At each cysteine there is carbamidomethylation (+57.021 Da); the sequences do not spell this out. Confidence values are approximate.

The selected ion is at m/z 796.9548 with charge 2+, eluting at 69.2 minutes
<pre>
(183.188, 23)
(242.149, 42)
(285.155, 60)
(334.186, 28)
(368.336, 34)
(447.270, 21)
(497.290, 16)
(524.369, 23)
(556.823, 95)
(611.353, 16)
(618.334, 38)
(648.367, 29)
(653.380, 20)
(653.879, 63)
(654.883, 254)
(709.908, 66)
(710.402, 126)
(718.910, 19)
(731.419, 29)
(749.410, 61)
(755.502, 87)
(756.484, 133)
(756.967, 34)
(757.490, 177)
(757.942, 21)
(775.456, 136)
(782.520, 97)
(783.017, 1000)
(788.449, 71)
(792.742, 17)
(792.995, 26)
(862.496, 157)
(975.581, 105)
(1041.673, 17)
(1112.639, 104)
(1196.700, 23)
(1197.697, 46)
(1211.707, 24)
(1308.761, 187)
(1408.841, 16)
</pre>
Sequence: (+43.01)-IQPVHILTSVSSLR (confidence 0.99)
Error: -6.0 ppm; Bond coverage: 9 of 13; From protein: Histone-lysine N-methyltransferase EZH2 (EZH2, Q15910); Residues: 65-78; Precursor neutral mass: 1591.895 Da; Order not fixed by the main ion series: S9-L13
Identified fragments: 648.367 is y6 | 749.410 is y7 | 862.496 is y8 | 975.581 is y9 | 1112.639 is y10 | 556.823 is y10 2+ | 1211.707 is y11 | 1308.761 is y12 | 654.883 is y12 2+ | 718.910 is y13 2+ | 285.155 is b2 | 618.334 is b5 | 731.419 is b6 | 709.908 is b13 2+ | 710.402 is y13-NH3 2+ | 788.449 is prec-NH3 2+ | 334.186 is PVH internal | 447.270 is PVHI internal

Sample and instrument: The sample originates from Homo sapiens. The study examines how HER2-positive BT-474 breast cancer cells respond to the kinase inhibitor lapatinib and how kinome reprogramming and signalling rewiring arise in an established lapatinib-resistant cell line model. Proteome, kinome and phosphoproteome were profiled by mass spectrometry in three biological replicates. Conditions of this sample: strain: BT-474; material: cultured breast cancer cells; extract: full proteome, hydrophilic strong anion exchange fractionation; fraction: 1. The protein sample was treated with trypsin for digestion. The spectra were recorded with HCD fragmentation.